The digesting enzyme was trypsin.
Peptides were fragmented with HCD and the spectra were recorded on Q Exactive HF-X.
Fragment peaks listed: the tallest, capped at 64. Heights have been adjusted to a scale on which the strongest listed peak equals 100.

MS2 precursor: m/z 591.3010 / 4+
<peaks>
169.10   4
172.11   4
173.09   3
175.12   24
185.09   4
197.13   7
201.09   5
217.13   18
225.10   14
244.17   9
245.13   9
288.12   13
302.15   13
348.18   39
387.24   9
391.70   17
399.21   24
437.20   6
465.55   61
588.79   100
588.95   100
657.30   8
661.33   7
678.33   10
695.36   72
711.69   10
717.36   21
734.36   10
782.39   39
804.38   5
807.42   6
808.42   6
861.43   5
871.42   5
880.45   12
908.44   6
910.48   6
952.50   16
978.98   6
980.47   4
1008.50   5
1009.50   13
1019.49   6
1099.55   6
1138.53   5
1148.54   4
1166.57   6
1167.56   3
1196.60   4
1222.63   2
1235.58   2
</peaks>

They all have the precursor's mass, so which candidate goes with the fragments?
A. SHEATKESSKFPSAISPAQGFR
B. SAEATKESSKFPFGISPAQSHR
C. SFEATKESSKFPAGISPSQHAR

B: SAEATKESSKFPFGISPAQSHR.

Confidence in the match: confident, 99%
Fragment assignments:
- 175.12: y1
- 288.12: b3
- 302.15: int. PFG
- 348.18: y6++
- 391.70: y7++
- 399.21: y3
- 437.20: b9-H2O++
- 678.33: y6-NH3
- 695.36: y6
- 734.36: b14++
- 782.39: y7
- 804.38: b8
- 952.50: y9
- 1019.49: b10
- 1166.57: b11